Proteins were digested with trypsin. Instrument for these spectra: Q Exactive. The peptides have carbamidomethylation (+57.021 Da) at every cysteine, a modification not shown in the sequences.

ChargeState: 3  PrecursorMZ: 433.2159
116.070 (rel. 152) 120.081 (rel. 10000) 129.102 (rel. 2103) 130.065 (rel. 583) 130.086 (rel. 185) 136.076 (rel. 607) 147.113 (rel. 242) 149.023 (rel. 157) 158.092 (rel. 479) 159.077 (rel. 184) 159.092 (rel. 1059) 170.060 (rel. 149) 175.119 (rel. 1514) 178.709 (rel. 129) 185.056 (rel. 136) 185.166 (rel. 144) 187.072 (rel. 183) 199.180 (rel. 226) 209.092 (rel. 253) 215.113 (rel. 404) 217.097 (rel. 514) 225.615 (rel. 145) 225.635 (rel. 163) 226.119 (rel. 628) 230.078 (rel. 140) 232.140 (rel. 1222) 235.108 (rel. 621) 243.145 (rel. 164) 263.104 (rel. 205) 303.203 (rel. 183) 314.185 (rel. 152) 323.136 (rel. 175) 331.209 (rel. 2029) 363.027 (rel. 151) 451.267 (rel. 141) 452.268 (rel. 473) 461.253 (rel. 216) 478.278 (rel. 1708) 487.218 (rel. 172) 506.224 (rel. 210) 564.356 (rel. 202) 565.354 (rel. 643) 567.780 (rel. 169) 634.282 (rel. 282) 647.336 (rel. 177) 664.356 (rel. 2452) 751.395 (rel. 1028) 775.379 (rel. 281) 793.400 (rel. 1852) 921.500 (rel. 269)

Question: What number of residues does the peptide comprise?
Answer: Length: 10 residues.

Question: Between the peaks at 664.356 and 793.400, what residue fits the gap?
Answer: Subtraction gives 129.044, which matches the residue mass of glutamate (E) (129.043).

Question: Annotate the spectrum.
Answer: 120.081 = imm F, 158.092 = y1-NH3, 159.092 = imm W, 175.119 = y1, 215.113 = y2-NH3, 230.078 = DN internal, 232.140 = y2, 235.108 = a2, 243.145 = NK internal, 263.104 = b2, 314.185 = y3-NH3, 331.209 = y3, 461.253 = y7++, 478.278 = y4, 487.218 = DNKE internal, 634.282 = b5, 647.336 = y5-NH3, 664.356 = y5, 775.379 = y6-H2O, 793.400 = y6, 921.500 = y7

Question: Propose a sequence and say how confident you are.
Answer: FDNKEWFVGR - 99%